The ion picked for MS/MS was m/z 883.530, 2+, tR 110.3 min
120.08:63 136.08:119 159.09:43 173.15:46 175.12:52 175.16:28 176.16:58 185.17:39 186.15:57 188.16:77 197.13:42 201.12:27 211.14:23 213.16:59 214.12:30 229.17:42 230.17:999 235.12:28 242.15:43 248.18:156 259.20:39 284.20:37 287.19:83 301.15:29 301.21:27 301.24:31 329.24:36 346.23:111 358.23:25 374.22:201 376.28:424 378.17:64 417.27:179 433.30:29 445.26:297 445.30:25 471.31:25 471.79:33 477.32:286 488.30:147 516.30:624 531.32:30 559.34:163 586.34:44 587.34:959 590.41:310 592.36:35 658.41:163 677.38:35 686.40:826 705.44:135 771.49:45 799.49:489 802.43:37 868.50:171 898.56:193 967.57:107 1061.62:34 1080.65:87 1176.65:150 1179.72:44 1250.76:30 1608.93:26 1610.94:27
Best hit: [+229.1629]-GSAAAVIVYDITK[+229.1629], almost certain, 99%
Calculated mass: 1765.0391 Da | Explained intensity: 86% | Bonds covered: 12 of 12 | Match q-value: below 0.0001 | Protein match: Ras-related protein Rab-31 (Rab31, Q921E2) | Protein positions: 78-90 | Measured neutral mass: 1765.045 Da
Annotation: imm Y = 136.08; internal VI-28 = 185.17; internal VI = 213.16; internal AAA = 214.12; intact tag = 230.17; internal AAV = 242.15; a1 = 259.20; internal AVI = 284.20; b1 = 287.19; internal SAAA = 301.15; a2 = 346.23; b2 = 374.22; y1 = 376.28; internal VYD = 378.17; a3 = 417.27; b3 = 445.26; y2 = 477.32; a4 = 488.30; b4 = 516.30; a5 = 559.34; b5 = 587.34; y3 = 590.41; a6 = 658.41; b6 = 686.40; y4 = 705.44; a7 = 771.49; b7 = 799.49; y5 = 868.50; b8 = 898.56; y6 = 967.57; b9 = 1061.62; y7 = 1080.65; b10 = 1176.65; y8 = 1179.72; y9 = 1250.76

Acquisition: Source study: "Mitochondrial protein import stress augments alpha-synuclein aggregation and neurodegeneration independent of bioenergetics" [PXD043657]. Organism(s): Mus musculus. Proteolytic enzyme: trypsin. Analysis was carried out on Orbitrap Fusion Lumos.